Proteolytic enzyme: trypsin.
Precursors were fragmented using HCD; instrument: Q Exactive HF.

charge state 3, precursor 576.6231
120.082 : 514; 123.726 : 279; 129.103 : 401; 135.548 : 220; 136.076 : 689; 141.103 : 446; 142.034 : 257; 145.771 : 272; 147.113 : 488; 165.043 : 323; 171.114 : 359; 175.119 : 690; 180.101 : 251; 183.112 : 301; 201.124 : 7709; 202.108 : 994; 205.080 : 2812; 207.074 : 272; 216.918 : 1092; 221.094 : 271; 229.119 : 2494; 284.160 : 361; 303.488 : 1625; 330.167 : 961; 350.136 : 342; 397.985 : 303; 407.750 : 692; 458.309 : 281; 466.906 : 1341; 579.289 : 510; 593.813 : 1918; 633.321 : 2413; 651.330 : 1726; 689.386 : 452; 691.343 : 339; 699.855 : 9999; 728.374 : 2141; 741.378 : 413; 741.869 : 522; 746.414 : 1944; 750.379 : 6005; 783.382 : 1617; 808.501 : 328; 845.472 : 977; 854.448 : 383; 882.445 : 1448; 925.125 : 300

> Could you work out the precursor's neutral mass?
1726.847 Da, where the mass equals 3 times (m/z − 1.00728).

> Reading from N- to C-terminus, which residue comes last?
R, arginine.

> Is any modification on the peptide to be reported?
No, none.

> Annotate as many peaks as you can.
| m/z | ion |
|---|---|
| 175.12 | y1 |
| 458.31 | y4 |
| 407.75 | y7²⁺ |
| 593.81 | y10²⁺ |
| 651.33 | y11²⁺ |
| 699.86 | y12²⁺ |
| 466.91 | y12³⁺ |
| 750.38 | y13²⁺ |
| 229.12 | b2 |
| 330.17 | b3 |
| 691.34 | y12-NH3²⁺ |
| 741.38 | y13-H2O²⁺ |
| 741.87 | y13-NH3²⁺ |
| 201.12 | a2 |
| 171.11 | int. GI |

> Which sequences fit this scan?
DITPDEQDREAGILR
Reliability: 0.99
Next best: none close